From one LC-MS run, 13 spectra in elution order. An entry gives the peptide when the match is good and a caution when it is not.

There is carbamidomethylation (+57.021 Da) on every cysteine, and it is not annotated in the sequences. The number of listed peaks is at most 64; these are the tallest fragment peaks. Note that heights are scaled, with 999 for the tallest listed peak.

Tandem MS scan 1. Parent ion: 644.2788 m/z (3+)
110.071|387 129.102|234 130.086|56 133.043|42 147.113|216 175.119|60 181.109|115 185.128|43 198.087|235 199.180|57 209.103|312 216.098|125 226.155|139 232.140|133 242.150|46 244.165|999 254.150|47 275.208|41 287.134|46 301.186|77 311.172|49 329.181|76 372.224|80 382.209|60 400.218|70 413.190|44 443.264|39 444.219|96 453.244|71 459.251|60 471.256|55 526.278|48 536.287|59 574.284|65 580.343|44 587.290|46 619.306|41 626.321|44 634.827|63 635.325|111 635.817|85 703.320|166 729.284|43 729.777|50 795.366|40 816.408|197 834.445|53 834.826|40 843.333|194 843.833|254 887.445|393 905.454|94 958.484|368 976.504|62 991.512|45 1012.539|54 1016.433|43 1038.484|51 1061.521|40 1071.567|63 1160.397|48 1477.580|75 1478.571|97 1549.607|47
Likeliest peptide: HAGFICACCHQDLDPK isolated at M+2
Conf.: good, 90%
Modified residues: only the fixed ones
Fragment ions:
244.165 y2
110.071 imm. H
209.103 b2
843.833 b14++ isotope
129.102 y1-H2O
147.113 y1
843.333 b14++
226.155 y2-H2O
181.109 a2
130.086 y1-NH3
526.278 b5
413.190 b4
729.284 b12++
133.043 imm. C(cam)
834.826 b14-NH3++

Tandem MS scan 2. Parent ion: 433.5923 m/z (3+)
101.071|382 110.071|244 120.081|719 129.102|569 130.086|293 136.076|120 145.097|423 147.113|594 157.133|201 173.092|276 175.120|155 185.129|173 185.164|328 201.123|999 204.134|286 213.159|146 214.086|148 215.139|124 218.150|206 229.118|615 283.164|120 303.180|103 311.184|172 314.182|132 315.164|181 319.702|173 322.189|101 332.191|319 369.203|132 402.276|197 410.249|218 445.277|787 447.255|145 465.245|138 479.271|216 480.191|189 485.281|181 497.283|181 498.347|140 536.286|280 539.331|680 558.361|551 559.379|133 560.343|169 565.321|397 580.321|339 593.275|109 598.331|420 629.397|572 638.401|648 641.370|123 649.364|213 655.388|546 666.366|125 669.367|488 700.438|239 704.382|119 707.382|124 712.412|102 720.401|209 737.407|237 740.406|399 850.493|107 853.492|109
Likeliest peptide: RPGVSTAALLQGK isolated at M+1
Conf.: firm, 99%
Modified residues: none
Fragment ions:
445.277 y4
147.113 y1
629.397 y6
129.102 y1-H2O
558.361 y5
669.367 b7
598.331 b6
740.406 b8
101.071 imm. Q
580.321 b6-H2O
332.191 y3
130.086 y1-NH3
204.134 y2
700.438 y7
410.249 b4
479.271 b5-H2O
315.164 y3-NH3
497.283 b5
311.184 b3
314.182 y3-H2O
641.370 a7
853.492 b9
712.412 a8

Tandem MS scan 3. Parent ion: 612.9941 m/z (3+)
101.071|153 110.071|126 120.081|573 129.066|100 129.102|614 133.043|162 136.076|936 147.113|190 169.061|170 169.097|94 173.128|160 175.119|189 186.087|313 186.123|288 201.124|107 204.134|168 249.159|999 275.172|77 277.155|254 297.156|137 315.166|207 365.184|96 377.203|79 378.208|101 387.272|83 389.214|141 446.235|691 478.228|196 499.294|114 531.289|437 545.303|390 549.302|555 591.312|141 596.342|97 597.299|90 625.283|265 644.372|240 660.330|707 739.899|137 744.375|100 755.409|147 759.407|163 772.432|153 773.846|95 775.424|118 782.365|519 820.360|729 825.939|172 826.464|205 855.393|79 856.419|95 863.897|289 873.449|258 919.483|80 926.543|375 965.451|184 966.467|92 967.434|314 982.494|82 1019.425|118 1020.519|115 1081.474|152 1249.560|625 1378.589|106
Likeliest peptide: GQTASSSYKPAILSNGVR isolated at M+1
Conf.: fair, 75%
Fragment ions:
136.076 imm. Y
926.543 y9
186.087 b2
175.119 y1
825.939 y16++
169.061 b2-NH3
101.071 imm. Q
739.899 y14++
775.424 y15++
744.375 b15-H2O++

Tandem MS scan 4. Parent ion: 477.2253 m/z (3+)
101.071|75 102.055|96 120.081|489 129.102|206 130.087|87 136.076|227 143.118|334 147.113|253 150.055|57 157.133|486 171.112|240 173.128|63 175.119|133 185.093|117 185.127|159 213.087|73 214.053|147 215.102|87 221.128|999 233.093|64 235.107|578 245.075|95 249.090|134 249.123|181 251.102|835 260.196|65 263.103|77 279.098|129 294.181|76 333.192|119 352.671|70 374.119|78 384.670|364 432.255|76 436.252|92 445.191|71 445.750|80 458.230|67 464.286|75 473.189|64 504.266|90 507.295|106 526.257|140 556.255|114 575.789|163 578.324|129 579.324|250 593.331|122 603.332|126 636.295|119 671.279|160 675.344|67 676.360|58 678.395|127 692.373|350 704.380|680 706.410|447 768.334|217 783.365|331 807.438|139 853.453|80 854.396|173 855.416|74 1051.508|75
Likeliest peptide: DYVDEEVFKER isolated at M+1
Conf.: good, 95%
Modified residues: none
Fragment ions:
251.102 a2
120.081 imm. F
579.324 y4
136.076 imm. Y
575.789 y9++
526.257 y8++
807.438 y6
175.119 y1
279.098 b2
678.395 y5
102.055 imm. E
374.119 int DEE
432.255 y3
1051.508 y8
473.189 int VDEE

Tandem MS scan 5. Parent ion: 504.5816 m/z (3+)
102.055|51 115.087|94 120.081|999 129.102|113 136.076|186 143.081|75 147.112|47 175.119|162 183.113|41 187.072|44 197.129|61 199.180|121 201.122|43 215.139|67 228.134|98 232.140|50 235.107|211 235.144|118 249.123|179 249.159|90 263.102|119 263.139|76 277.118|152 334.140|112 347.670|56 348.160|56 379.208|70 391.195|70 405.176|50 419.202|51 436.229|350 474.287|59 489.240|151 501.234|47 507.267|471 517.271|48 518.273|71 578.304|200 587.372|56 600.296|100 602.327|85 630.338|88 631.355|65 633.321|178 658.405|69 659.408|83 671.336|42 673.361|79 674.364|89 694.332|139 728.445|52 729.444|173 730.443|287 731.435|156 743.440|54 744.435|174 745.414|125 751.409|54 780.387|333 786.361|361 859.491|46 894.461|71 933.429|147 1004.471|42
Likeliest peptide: KNEEVADFAAGFGR isolated at M+1
Conf.: firm, 99%
Modified residues: none
Fragment ions:
120.081 imm. F
507.267 y5
786.361 b7
436.229 y4
578.304 y6
175.119 y1
933.429 b8
334.140 int ADF
600.296 b5
379.208 y3
102.055 imm. E
419.202 y4-NH3
405.176 int ADFA
232.140 y2
501.234 b4
1004.471 b9
671.336 b6

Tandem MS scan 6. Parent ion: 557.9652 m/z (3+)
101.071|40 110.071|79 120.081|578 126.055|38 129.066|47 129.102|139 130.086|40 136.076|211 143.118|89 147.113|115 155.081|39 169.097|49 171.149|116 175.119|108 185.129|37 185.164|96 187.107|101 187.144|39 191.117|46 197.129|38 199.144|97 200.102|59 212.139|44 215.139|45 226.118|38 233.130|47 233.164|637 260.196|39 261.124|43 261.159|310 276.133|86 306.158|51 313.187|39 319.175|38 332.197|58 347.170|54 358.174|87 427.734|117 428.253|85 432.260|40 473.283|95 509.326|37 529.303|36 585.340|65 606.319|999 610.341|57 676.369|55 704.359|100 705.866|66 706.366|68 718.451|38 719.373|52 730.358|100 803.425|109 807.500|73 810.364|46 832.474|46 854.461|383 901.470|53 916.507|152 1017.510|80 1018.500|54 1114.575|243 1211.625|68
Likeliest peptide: LFAGAPPYPFHAQVR isolated at M+1
Conf.: firm, 99%
Modified residues: none
Fragment ions:
606.319 y10++
233.164 a2
120.081 imm. F
854.461 y7
261.159 b2
1114.575 y9
136.076 imm. Y
427.734 y7++
175.119 y1
473.283 y4
358.174 int PPY
276.133 int FAG
110.071 imm. H
706.366 y13++ isotope
1211.625 y10
705.866 y13++
200.102 int AQ
332.197 b3
610.341 y5
347.170 int FAGA
169.097 int AP
129.066 int AG
233.130 int PY-CO
261.124 int PY
101.071 imm. Q
226.118 int GAP

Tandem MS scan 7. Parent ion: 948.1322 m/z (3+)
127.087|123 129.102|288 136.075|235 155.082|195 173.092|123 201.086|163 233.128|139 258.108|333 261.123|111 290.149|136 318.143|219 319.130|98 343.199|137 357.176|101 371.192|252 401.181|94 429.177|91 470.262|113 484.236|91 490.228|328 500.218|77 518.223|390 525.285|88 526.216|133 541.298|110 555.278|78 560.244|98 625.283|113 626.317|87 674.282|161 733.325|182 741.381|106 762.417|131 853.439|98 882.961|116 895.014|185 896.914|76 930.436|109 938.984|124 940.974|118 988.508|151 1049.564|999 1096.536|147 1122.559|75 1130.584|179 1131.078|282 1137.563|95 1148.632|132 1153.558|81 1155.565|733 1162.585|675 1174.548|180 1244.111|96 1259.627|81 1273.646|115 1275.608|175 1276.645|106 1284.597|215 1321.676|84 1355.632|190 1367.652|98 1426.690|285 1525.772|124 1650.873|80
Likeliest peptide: AEGPYPTM[Oxidation]VDNPGGYKVPVVQAASYSK isolated at M+1
Conf.: good, 90%
Modified residues: oxidation on M8
Fragment ions:
1049.564 y10
1162.585 y22++
518.223 b5
258.108 b3
490.228 a5
129.102 y1-H2O
1131.078 y22-CH4SO++ isotope
136.075 imm. Y
318.143 int GPY
1130.584 y22-CH4SO++
201.086 b2
674.282 int PTM[Oxidation]VDN
1148.632 y11
173.092 a2
882.961 y17++
853.439 y8
1244.111 y23++
484.236 y4
525.285 y10++
626.317 y6
1650.873 y16
555.278 y5
500.218 b5-H2O
896.914 b17++

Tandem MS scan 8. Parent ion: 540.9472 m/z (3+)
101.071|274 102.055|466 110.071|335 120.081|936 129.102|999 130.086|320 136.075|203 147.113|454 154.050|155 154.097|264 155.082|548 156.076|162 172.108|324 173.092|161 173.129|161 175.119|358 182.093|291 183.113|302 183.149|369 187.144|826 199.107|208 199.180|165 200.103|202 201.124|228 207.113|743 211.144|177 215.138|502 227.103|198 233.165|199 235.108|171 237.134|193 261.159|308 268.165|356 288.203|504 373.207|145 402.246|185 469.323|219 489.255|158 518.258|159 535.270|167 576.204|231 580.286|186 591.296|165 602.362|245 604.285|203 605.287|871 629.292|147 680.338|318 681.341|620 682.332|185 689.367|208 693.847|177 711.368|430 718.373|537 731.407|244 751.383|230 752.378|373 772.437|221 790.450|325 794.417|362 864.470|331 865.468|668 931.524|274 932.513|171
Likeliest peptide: M[Oxidation]AENNISLESIVQR isolated at M+1
Conf.: tentative, 60%
Fragment ions:
155.082 b2-CH4SO
102.055 imm. E
175.119 y1
931.524 y8
101.071 imm. Q
602.362 y5
731.407 y6
576.204 b5
402.246 y3

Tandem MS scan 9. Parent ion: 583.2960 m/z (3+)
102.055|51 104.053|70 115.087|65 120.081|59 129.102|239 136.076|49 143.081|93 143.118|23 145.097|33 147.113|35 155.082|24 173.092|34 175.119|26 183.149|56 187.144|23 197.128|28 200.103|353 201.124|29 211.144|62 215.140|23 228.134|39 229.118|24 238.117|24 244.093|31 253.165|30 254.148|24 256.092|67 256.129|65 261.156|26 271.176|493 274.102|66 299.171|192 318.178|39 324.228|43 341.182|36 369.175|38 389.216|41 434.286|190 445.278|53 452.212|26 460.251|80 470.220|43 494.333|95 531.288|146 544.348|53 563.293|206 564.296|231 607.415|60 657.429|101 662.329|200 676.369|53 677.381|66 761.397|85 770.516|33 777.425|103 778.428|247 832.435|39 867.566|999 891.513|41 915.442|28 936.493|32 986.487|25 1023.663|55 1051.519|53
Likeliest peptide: ATTVGEINEAVMAAANGK isolated at M+1
Conf.: firm, 99%
Modified residues: none | Source protein: Glyceraldehyde-3-phosphate dehydrogenase (gap, Q1MC35)
Fragment ions:
129.102 y1-H2O
662.329 y7
531.288 y6
761.397 y8
460.251 y5
104.053 imm. M
256.129 b3-H2O
102.055 imm. E
389.216 y4
318.178 y3
832.435 y9
147.113 y1
173.092 b2
145.097 a2
915.442 b9
986.487 b10
155.082 b2-H2O

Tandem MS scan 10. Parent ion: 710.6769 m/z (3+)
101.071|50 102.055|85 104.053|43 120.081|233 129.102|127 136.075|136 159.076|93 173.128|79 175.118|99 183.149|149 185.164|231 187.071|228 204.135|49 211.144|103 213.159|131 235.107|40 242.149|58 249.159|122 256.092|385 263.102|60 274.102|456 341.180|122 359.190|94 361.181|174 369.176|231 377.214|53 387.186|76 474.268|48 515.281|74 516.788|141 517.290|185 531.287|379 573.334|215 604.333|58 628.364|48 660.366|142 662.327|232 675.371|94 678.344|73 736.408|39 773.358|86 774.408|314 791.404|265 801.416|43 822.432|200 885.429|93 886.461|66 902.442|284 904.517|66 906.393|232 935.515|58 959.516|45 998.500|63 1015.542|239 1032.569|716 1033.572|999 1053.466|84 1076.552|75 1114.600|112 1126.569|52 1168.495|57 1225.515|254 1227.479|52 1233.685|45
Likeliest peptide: IYKDGTLIGDFDEMGIGER isolated at M+1
Conf.: firm, 99%
Modified residues: none
Fragment ions:
274.102 int DGT
256.092 int DGT-H2O
531.287 y5
774.408 b7-NH3
1225.515 y11
120.081 imm. F
662.327 y6
906.393 y8
361.181 y3
136.075 imm. Y
249.159 a2
175.118 y1
773.358 y7-H2O
102.055 imm. E
1053.466 y9
387.186 y7-H2O++
1076.552 b10
678.344 b6
904.517 b8
1168.495 y10
474.268 y4
104.053 imm. M

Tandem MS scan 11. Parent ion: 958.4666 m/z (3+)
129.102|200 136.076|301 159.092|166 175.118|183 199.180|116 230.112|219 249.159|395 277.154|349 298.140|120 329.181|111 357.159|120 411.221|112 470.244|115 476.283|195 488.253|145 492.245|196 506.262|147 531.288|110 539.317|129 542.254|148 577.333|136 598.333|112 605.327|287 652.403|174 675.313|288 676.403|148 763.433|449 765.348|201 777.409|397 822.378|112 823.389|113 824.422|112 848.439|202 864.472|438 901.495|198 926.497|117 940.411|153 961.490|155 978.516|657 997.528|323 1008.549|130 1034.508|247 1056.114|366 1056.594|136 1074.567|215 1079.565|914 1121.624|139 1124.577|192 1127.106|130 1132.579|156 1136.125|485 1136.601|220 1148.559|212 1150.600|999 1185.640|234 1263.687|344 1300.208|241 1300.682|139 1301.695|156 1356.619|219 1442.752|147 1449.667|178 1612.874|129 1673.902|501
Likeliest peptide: LLDGKGNEVAPETVDWNGEAPNLMFR isolated at M+1
Conf.: tentative, 60%
Competing matches: LIDGKGNEVAPETVDWNGEAPNLMFR isolated at M+1, speculative, 30%
Leucine and isoleucine cannot be told apart here.
Fragment ions, assuming the first:
777.409 y6
997.528 b10
1034.508 y9
1148.559 y10
848.439 y7
175.118 y1
1449.667 y12
159.092 imm. W
926.497 b9
199.180 a2

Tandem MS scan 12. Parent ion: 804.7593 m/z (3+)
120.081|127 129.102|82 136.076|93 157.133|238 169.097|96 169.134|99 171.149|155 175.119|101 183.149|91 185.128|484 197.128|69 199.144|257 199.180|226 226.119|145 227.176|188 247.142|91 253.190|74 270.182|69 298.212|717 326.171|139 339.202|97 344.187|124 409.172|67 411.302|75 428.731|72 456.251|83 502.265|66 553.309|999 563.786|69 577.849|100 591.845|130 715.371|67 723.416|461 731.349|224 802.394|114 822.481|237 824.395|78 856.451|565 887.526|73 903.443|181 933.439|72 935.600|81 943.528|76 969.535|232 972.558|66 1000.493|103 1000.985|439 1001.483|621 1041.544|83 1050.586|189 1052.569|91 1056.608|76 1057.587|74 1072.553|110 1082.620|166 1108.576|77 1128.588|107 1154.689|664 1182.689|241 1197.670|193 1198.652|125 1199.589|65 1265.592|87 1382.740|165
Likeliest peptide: AILLPVSAPFHSMLMAPAADAMR isolated at M+2
Conf.: tentative, 60%
Fragment ions:
298.212 b3
185.128 b2
157.133 a2
731.349 y7
120.081 imm. F
802.394 y8
1000.493 y19++
175.119 y1
411.302 b4
933.439 y9

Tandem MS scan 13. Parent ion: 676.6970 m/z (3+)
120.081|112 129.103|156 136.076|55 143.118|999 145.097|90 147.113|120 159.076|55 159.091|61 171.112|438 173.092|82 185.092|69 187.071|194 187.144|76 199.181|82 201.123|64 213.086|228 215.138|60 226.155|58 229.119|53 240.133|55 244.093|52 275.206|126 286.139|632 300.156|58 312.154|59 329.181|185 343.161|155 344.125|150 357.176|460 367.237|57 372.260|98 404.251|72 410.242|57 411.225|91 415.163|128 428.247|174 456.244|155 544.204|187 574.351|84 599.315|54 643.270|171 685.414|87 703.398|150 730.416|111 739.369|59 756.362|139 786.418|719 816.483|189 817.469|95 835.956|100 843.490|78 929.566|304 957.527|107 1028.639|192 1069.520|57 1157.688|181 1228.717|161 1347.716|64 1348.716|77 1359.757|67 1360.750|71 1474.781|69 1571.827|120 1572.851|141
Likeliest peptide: GLDAVPDMAEVLIEAVEKK isolated at M+1
Conf.: firm, 99%
Modified residues: none
Fragment ions:
143.118 a2
786.418 y14++
286.139 b3
357.176 b4
171.112 b2
929.566 y8
213.086 int PD
187.071 int DA
1028.639 y9
816.483 y7
544.204 int PDMAE
329.181 a4
1157.688 y10
428.247 a5
1228.717 y11
129.103 y1-H2O
456.244 b5
344.125 int PDM
703.398 y6
415.163 int PDMA
275.206 y2
1571.827 y14
147.113 y1
835.956 y15++
574.351 y5
404.251 y3
1360.750 y12 isotope
185.092 int PD-CO
1474.781 y13
1359.757 y12
201.123 int LD-CO
312.154 int VPD
300.156 int LDA
159.076 int DA-CO
229.119 int LD

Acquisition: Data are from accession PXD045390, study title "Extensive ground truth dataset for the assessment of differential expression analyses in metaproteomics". Digestion of the proteins employed trypsin. Setup: Orbitrap Exploris 480, HCD.